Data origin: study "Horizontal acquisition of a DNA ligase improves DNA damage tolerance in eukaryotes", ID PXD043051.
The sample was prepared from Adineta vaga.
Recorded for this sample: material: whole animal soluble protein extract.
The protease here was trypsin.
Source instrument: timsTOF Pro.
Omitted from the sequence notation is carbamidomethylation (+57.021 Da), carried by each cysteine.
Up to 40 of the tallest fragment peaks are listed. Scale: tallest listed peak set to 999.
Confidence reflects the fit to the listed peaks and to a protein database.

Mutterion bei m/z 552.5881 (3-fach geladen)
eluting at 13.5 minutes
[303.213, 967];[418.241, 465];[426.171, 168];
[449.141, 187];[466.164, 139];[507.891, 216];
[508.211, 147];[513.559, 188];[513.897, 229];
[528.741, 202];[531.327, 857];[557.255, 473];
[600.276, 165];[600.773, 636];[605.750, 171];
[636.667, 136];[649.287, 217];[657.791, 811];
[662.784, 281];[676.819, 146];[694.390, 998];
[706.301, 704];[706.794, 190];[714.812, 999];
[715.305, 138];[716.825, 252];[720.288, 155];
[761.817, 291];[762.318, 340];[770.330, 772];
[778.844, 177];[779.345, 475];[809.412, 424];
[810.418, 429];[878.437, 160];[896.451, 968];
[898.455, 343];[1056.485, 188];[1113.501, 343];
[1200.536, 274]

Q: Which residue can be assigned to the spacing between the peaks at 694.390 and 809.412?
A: The spacing of 115.022 matches aspartate (D), whose residue mass is 115.027.

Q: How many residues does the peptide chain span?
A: A total of 14 residues.

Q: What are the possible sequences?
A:
1) VQNNSGCSDYLDKR, probability 0.99

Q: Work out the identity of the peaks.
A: y2 303.213; y3 418.241; y8^2+ 528.741; y4 531.327; y9^2+ 557.255; b6 600.276; y10^2+ 600.773; y11^2+ 657.791; y5 694.390; y12-17^2+ 706.301; y12^2+ 714.812; y13-17^2+ 770.330; y13^2+ 778.844; y6 809.412; y6 isotope 810.418; y7-18 878.437; y7 896.451; y8 1056.485; y9 1113.501; y10 1200.536

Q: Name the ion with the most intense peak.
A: The peak at m/z 714.812 is y12^2+: the last 12 residues (NNSGCSDYLDKR), charge 2+.